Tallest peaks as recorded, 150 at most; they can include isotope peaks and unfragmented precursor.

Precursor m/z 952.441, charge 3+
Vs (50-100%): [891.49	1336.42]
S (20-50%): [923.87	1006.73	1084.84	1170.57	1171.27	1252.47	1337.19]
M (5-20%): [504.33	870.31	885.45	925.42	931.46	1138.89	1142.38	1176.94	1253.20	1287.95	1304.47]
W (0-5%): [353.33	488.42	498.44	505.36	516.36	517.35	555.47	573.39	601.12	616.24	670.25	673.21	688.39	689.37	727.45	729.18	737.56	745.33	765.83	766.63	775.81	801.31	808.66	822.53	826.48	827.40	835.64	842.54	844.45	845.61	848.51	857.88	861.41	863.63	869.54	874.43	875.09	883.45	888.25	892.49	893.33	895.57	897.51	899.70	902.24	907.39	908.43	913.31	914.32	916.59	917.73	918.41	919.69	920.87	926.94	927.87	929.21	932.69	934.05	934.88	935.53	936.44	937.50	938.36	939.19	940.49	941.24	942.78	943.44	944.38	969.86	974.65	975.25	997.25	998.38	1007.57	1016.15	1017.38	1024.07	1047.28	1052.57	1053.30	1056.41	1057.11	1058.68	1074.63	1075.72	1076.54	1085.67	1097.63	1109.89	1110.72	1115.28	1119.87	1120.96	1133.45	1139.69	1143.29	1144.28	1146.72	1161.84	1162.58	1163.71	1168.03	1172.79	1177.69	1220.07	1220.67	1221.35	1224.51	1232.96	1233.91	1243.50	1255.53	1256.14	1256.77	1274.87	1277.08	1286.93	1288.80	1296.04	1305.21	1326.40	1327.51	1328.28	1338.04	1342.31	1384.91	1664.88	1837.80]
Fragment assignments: 353.33 is b4, 504.33 is y4, 505.36 is y4 13C, 516.36 is b5, 517.35 is b5 13C, 688.39 is b7, 689.37 is b7 13C, 765.83 is y13 2+, 801.31 is y14 2+, 844.45 is b9, 845.61 is b9 13C, 874.43 is y15 2+, 891.49 is b17 2+, 923.87 is y25 3+, 925.42 is y16 2+, 1006.73 is y17 2+, 1074.63 is y9, 1075.72 is y9 13C, 1084.84 is y19 2+, 1142.38 is y20 2+, 1170.57 is y21 2+, 1252.47 is y22 2+, 1287.95 is y23 2+, 1336.42 is y24 2+
Best match: SPPAYGDGVYTM(ox)AGQNRPNPFDISER
Confidence: 99%
Other contenders: none close
Theoretical neutral mass: 2854.2981 Da
Precursor neutral mass: 2854.301 Da
Order not fixed by the main ion series: G8-V9, G14-R17, P18-D22, I23-R26

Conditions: Sampled organism(s): Magallana gigas. Experimental condition: material: gill mitochondria. Digestion: trypsin. Fragmentation | CID. The fragment scans are low resolution (about ±0.5 m/z).